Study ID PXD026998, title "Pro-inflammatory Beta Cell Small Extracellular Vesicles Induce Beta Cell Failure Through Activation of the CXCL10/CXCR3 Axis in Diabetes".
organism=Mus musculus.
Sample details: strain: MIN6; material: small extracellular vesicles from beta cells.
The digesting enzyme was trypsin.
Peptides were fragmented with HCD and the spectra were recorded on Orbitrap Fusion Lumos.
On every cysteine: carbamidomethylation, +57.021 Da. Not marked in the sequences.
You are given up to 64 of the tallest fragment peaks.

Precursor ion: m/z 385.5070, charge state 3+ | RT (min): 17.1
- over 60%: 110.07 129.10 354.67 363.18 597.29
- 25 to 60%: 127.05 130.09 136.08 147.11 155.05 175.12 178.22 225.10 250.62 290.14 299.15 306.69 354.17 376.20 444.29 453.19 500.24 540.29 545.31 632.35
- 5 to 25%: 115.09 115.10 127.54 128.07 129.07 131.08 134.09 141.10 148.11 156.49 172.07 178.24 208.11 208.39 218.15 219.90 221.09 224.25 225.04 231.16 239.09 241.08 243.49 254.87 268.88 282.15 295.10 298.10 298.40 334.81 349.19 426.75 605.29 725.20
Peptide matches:
1. GNEEQPHGMR [98%]
Mods: none
Molecular formula: C45H71N17O17S
Calculated mass: 1153.4935 Da
Share of listed intensity explained: 32%
Cleavages seen: 5 of 9
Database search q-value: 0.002
Protein: Low-density lipoprotein receptor (Ldlr, P35951)
Organism: Mus musculus
Measured neutral mass: 1153.499 Da
Order not fixed by the main ion series: G1-N2, E3-Q5, G8-M9
Fragment matches: 175.12 (y1); 363.18 (y3); 500.24 (y4); 250.62 (y4^2+); 597.29 (y5); 299.15 (y5^2+); 172.07 (b2); 354.67 (y6-NH3^2+); 155.05 (b2-NH3); 110.07 (imm. H)